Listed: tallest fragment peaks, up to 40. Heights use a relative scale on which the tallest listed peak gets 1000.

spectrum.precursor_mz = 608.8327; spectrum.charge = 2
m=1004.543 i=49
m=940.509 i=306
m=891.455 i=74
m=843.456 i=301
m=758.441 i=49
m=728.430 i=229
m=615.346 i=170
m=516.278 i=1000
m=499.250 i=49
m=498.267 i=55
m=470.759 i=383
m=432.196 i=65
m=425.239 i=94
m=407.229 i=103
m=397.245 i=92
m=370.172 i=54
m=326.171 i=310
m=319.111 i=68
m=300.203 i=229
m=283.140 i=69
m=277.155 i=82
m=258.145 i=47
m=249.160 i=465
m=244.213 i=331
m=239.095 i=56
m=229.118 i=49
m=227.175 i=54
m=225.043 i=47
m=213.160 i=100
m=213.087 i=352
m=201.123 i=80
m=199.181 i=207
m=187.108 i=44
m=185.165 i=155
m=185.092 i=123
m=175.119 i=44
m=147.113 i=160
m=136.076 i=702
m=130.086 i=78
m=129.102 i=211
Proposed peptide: LYPDLVPNASK, 0.99
Modifications: none; Chemical formula: C56H89N13O17; Mass error: +0.7 ppm; Intensity explained: 78%; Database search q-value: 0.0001; Species: Entamoeba histolytica; Order taken from the database: L1-Y2, P7-S10
Assigned peaks:
- y5+, 516.278
- imm. Y, 136.076
- a2+, 249.160
- y9++, 470.759
- int PD, 213.087
- int PDL, 326.171
- y9+, 940.509
- y8+, 843.456
- y7+, 728.430
- y1-H2O+, 129.102
- y6+, 615.346
- y1+, 147.113
- int LV-CO, 185.165
- int PD-CO, 185.092
- int LV, 213.160
- int PDLV, 425.239
- b2+, 277.155
- int DL-CO, 201.123
- y1-NH3+, 130.086
- int PNA, 283.140
- y5-H2O+, 498.267
- int PNAS, 370.172
- int DL, 229.118
- y5-NH3+, 499.250

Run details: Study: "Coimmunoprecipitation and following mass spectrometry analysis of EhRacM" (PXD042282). The sample material stems from Entamoeba histolytica HM-1:IMSS. The study asks which proteins bind the Rho small GTPase EhRacM, a negative regulator of macropinocytosis in Entamoeba histolytica. HA-tagged EhRacM and an empty HA vector (mock) were expressed in trophozoites, crosslinked, and immunoprecipitated with anti-HA. Three independent co-IP pairs were analysed by shotgun proteomics. Experimental condition: strain: HM-1:IMSS; material: trophozoites; genotype: empty vector (pEhEx-HA mock); treatment: DSP crosslinking; medium: BIS medium; extract: anti-HA co-immunoprecipitation eluate. The protease here was trypsin. Recorded on Orbitrap Fusion Lumos.